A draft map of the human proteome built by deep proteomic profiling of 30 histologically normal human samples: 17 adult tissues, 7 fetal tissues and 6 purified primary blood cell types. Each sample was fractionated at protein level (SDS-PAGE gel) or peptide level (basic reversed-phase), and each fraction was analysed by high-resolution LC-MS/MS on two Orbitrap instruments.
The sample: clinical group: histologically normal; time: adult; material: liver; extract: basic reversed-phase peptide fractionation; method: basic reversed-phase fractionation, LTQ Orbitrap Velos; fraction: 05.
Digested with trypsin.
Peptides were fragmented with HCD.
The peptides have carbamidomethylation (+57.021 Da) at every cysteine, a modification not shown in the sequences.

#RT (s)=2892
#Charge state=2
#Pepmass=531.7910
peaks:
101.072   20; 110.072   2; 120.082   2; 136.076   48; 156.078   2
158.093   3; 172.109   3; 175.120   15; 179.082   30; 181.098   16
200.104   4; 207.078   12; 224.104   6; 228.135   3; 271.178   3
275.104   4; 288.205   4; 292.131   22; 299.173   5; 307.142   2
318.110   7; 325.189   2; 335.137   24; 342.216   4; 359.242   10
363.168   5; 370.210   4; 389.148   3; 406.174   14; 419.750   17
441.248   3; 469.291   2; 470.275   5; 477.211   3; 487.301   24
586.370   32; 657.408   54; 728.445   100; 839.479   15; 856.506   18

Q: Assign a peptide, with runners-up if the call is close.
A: [Carbamyl]-YQAAVQALR (prob. 99%)

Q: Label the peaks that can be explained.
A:
101.072,Imm-Q
136.076,Imm-Y
158.093,y1-NH3
172.109,internal-QA-CO
175.120,y1
179.082,a1
200.104,internal-QA
207.078,b1
228.135,internal-VQ
271.178,y2-NH3
288.205,y2
299.173,internal-AVQ
307.142,a2
318.110,b2-NH3
335.137,b2
342.216,y3-NH3
359.242,y3
370.210,internal-QAAV
389.148,b3-NH3
406.174,b3
469.291,y4-H2O
470.275,y4-NH3
477.211,b4
487.301,y4
586.370,y5
657.408,y6
728.445,y7
839.479,y8-NH3
856.506,y8

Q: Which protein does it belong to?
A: Serine hydroxymethyltransferase, cytosolic (SHMT1, P34896), residues 457 to 465.